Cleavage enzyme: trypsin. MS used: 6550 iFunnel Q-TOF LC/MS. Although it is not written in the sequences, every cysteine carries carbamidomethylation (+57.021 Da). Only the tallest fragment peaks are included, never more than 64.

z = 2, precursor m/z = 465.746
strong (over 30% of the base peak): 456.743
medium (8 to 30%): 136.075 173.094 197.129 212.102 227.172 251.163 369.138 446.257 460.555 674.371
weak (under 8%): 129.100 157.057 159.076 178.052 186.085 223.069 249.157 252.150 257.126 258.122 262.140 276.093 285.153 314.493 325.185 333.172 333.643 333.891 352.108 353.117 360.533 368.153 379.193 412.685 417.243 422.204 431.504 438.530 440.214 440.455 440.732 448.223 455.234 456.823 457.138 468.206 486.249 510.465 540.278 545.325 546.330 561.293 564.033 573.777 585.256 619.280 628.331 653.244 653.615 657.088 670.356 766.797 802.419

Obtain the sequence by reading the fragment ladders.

A neutral mass of 929.477 Da follows from the precursor at m/z 465.746 with charge 2+.

y-ion ladder, read starting at the C-terminus, from H2O plus a proton (19.018):
y2 262.140: +243.122 = perhaps D + K, or R + S (order unknown)
y3 333.172: +71.032 = A
y4 446.257: +113.085 = L/I
y5 545.325: +99.068 = V
y6 674.371: +129.046 = E
y7 802.419: +128.048 = Q
Subtracting the last y ion from MH+: 128.07 = Q

These singly charged ions give only part of the sequence: QQEVLA[243.122 Da]. Any L could be I.

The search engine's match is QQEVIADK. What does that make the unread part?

243.122: DK, 243.122 by calculation
Total: 929.482 Da calculated, 929.477 Da from the precursor.

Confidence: 99%
Peak labels:
262.140	y2 +DK
333.172	y3 +A
446.257	y4 +I
545.325	y5 +V
674.371	y6 +E
802.419	y7 +Q
257.126	b2 +QQ
129.100	y1-H2O
368.153	b3-H2O
369.138	b3-NH3
468.206	b4-NH3
456.743	precursor-H2O(2+)